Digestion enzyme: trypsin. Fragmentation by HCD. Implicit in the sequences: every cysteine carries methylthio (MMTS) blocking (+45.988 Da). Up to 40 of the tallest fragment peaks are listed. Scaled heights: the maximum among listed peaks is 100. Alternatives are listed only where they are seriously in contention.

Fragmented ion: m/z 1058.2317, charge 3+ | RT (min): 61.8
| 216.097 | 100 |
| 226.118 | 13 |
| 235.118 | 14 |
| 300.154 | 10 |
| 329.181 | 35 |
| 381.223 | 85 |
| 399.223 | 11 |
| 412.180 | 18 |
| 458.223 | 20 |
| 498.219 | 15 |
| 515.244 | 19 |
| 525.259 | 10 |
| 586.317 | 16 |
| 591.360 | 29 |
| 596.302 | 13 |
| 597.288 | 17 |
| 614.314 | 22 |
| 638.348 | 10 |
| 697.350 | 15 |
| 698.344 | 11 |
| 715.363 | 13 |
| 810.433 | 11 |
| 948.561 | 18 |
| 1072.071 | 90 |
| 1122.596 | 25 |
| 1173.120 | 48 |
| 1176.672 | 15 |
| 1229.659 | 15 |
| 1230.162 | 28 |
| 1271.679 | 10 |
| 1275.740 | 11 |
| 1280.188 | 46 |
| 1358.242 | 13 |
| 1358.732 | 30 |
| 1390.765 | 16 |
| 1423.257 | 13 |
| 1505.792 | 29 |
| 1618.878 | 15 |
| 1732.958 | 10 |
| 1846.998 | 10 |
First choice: TNLEGVTITTPQADLIDDVEVTKQPIPHK, 99%
Modified residues: none | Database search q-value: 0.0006
Peak annotations: y3 at 381.223, y5 at 591.360, y8 at 948.561, y10 at 1176.672, y11 at 1275.740, y12 at 1390.765, y13 at 1505.792, y14 at 1618.878, y16 at 1846.998, y19++ at 1072.071, y20++ at 1122.596, y21++ at 1173.120, y22++ at 1229.659, y23++ at 1280.188, y25++ at 1358.242, b2 at 216.097, b3 at 329.181, b4 at 458.223, b5 at 515.244, b6 at 614.314, b7 at 715.363, y23-NH3++ at 1271.679, b5-NH3 at 498.219, b6-H2O at 596.302, b6-NH3 at 597.288, b7-H2O at 697.350, b8-H2O at 810.433, a6 at 586.317, internal PQ at 226.118, internal PH at 235.118, internal LEG at 300.154, internal LEGV at 399.223, internal PQAD at 412.180, internal PQADLI at 638.348, y22++ iso1 at 1230.162